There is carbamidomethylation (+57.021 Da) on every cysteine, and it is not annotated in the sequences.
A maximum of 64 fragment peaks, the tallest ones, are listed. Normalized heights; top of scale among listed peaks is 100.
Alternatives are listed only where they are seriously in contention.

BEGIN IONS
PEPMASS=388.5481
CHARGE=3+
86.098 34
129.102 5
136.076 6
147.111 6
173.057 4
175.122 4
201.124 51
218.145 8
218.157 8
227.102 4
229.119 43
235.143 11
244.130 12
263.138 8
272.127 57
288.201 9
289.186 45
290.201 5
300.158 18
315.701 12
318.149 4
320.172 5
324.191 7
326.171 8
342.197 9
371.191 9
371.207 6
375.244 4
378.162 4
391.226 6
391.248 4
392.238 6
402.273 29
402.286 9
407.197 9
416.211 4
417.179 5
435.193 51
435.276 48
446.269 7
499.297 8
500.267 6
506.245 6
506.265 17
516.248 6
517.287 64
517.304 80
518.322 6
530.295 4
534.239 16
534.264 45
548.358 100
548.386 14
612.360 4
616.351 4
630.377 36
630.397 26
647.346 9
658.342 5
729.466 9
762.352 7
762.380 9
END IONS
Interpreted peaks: 147.111 -> y1 +K | 289.186 -> y3 +AA | 402.273 -> y4 +L | 517.304 -> y5 +D | 630.377 -> y6 +L | 315.701 -> y6^2 | 729.466 -> y7 +V | 173.057 -> b2 +DG | 272.127 -> b3 +V | 435.193 -> b4 +Y | 534.264 -> b5 +V | 647.346 -> b6 +L | 762.380 -> b7 +D | 129.102 -> y1-H2O | 201.124 -> y2-NH3 | 499.297 -> y5-H2O | 500.267 -> y5-NH3 | 612.360 -> y6-H2O | 417.179 -> b4-H2O | 516.248 -> b5-H2O | 244.130 -> a3 | 407.197 -> a4 | 506.265 -> a5 | 229.119 -> LD internal | 300.158 -> DLA internal | 86.098 -> imm(L/I) | 136.076 -> imm(Y)
Likeliest peptide: DGVYVLDLAAK (99%)
Modified residues: none
Precursor mass error: -0.8 ppm
Measured neutral mass: 1162.622 Da

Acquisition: organism=Homo sapiens. Enzyme used for proteolysis: trypsin. The data come from TripleTOF 5600.